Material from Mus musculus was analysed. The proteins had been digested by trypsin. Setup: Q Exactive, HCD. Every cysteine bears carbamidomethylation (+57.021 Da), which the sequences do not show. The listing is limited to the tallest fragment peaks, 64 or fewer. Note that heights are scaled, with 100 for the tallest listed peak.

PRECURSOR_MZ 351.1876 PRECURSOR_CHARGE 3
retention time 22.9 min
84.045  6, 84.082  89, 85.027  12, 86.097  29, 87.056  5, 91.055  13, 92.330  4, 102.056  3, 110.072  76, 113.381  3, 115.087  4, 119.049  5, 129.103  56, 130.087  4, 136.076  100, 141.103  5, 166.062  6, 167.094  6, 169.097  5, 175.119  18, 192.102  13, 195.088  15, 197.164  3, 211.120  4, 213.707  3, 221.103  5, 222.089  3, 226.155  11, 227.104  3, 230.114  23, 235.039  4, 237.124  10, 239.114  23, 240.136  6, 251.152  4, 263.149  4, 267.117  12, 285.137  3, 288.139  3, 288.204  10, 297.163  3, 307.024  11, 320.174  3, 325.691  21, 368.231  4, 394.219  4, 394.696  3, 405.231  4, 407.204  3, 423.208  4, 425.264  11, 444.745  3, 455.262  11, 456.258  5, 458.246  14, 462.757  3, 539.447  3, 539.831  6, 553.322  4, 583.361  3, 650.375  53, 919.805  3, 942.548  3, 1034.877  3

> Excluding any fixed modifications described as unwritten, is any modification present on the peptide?
None to report.

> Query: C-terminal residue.
R (arginine).

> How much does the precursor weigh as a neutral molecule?
(m/z − 1.00728) × 3 = 1050.541 Da.

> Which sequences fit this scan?
YTHPQHIR, confident

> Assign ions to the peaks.
mz,ion
136.08,Imm-Y
110.07,Imm-H
650.38,y5
86.10,Imm-L/I
239.11,TH internal
325.69,y5 2+
175.12,y1
425.26,y3
237.12,a2
288.20,y2
84.05,Imm-Q-NH3
221.10,TH-H2O internal
211.12,TH-CO internal
394.22,y6 2+
251.15,HI internal
553.32,y4
263.15,y6 3+
444.75,y7 2+